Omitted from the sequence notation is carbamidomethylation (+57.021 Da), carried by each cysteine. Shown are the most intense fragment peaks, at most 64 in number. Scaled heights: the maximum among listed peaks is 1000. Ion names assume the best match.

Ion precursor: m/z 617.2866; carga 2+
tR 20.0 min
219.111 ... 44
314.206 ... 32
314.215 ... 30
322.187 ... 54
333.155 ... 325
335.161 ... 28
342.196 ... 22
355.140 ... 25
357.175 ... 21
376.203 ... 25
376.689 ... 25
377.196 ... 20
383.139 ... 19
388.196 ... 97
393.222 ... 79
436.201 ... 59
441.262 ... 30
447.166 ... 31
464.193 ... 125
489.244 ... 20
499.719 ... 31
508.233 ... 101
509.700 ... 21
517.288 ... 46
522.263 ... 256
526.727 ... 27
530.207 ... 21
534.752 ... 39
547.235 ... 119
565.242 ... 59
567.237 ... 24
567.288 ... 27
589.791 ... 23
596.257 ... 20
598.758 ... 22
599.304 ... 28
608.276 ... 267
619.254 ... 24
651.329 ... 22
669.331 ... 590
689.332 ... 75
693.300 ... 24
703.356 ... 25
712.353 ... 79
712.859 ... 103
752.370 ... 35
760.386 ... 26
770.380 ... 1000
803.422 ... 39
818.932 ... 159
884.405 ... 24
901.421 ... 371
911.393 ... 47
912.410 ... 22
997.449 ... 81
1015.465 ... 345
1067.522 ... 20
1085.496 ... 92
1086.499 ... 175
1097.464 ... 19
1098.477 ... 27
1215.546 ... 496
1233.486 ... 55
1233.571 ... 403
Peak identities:
219.111	b2
322.187	y2
333.155	b3
376.689	y6-18(2+)
393.222	y3
436.201	a4
447.166	b4-17
464.193	b4
499.719	y8-17(2+)
508.233	y8(2+)
522.263	y4
534.752	y9-18(2+)
547.235	b5-18
565.242	b5
608.276	p-18(2+)
651.329	y5-18
669.331	y5
752.370	y6-18
770.380	y6
884.405	y7-17
901.421	y7
997.449	y8-18
1015.465	y8
1086.499	y9
1233.571	p
Call: FANMTFEAFR, probability 99%
Modified residues: none
Molecular formula: C57H80N14O15S
Share of listed intensity explained: 70%
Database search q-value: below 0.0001
Protein's organism: Akkermansia muciniphila

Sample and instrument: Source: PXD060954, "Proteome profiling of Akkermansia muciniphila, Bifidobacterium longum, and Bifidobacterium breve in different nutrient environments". The analysed material came from Akkermansia muciniphila ATCC BAA-835. Sample details: strain: ATCC BAA-835; treatment: monoculture; medium: BHI base medium; material: cell pellet; time: 24 h. Proteins were subjected to digestion with trypsin. Analysis was carried out on timsTOF Pro.